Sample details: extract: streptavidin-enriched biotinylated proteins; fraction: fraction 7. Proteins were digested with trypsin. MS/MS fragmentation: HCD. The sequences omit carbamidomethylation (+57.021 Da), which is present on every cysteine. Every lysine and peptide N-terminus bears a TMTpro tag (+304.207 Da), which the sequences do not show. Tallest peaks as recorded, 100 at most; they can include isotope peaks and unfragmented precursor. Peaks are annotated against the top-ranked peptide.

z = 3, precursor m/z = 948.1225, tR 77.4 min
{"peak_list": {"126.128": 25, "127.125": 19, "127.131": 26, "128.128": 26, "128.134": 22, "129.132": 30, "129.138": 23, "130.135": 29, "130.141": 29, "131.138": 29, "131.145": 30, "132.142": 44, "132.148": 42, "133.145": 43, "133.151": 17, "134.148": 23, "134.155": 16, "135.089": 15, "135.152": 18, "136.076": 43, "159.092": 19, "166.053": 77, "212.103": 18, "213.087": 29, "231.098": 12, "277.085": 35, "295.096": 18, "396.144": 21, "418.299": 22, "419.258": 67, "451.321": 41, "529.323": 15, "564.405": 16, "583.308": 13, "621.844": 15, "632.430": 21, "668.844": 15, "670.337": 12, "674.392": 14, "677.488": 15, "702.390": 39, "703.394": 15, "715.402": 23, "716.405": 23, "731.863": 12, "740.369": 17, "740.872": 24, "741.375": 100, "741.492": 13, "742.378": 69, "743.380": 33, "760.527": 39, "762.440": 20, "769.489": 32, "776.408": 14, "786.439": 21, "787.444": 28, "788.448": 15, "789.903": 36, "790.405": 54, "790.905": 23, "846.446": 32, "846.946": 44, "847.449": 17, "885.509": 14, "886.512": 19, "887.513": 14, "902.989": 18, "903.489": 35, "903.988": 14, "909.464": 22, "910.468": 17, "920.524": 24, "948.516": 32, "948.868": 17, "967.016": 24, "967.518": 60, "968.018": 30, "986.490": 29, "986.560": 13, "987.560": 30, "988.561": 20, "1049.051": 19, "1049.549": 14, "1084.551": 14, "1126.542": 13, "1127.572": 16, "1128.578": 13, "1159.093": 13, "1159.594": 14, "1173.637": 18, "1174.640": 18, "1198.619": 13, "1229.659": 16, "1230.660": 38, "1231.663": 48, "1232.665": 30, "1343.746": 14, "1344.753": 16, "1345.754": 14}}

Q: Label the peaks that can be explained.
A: 166.053 = y1, 419.258 = b1, 790.405 = b12^2+i, 846.946 = b13^2+i, 132.142 = reporter ion, 133.145 = reporter ion, 136.076 = imm. Y, 132.148 = reporter ion, 702.390 = b3, 789.903 = b12^2, 903.489 = b14^2+i, 277.085 = y2-H2O, 846.446 = b13^2, 131.145 = reporter ion, 129.132 = reporter ion, 130.141 = reporter ion, 130.135 = reporter ion, 131.138 = reporter ion, 128.128 = reporter ion, 127.131 = reporter ion, 126.128 = reporter ion, 967.016 = b15^2, 740.872 = b11^2+i, 129.138 = reporter ion, 790.905 = b12^2+2i, 134.148 = reporter ion, 128.134 = reporter ion, 396.144 = y3, 127.125 = reporter ion, 159.092 = imm. W, 295.096 = y2, 902.989 = b14^2, 135.152 = reporter ion, 740.369 = b11^2, 847.449 = b13^2+2i, 133.151 = reporter ion, 1127.572 = b7, 134.155 = reporter ion, 703.394 = b3+i, 903.988 = b14^2+2i, 674.392 = a3, 1198.619 = b8, 1128.578 = b7+i, 231.098 = y2-CH4SO

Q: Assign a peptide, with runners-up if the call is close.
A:
- NPWPNVDAHSGVLLQYYGMTEM[+15.9949] | 0.99

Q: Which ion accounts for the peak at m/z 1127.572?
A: m/z 1127.572 represents b7, namely the first 7 residues (NPWPNVD), charge 1+.